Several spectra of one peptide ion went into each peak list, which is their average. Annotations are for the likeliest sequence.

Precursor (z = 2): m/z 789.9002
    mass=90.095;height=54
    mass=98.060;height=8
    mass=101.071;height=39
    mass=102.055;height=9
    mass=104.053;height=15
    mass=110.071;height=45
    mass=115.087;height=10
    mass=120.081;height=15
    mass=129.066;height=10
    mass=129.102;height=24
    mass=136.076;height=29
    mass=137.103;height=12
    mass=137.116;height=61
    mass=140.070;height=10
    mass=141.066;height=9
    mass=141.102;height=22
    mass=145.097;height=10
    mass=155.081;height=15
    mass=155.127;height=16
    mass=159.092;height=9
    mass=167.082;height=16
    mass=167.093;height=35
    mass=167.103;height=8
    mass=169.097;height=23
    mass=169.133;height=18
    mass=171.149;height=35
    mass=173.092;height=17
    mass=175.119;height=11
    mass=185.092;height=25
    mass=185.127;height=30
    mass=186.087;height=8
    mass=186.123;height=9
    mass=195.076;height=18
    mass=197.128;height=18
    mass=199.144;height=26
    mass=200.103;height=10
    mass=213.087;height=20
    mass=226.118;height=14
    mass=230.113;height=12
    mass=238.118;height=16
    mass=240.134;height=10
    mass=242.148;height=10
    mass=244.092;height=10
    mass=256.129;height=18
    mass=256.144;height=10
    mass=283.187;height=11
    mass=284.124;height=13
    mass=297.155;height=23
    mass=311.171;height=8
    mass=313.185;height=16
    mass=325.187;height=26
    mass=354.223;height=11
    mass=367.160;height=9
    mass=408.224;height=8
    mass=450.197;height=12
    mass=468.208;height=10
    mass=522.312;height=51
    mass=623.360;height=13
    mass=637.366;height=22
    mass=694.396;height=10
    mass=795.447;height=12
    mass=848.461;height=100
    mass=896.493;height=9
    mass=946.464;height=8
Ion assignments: 848.461 [y8] | 101.071 [imm. Q] | 171.149 [a2] | 185.127 [y1] | 199.144 [b2] | 325.187 [PQV internal] | 637.366 [y6] | 313.185 [y3] | 104.053 [imm. M] | 242.148 [y2] | 946.464 [y9-NH3]
Sequences that fit:
1. VVASMQDPNPQVAGR[Label:13C(6)15N(4)] [strong]
Modified residues: a heavy SILAC label on R15
Molecular formula: C59[13C]6H109N17[15N]4O22S
Calculated monoisotopic mass: 1577.7859 Da
Share of listed intensity explained: 27%
Bonds covered: 6 of 14
Protein match: Riboflavin biosynthesis protein RibD (ribD, P25539)
Protein's organism: Escherichia coli
Residues whose order the peaks leave open: A3-D7, P8-N9, P10-V12

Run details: The material is from Escherichia coli. For these spectra the fragmentation method was HCD.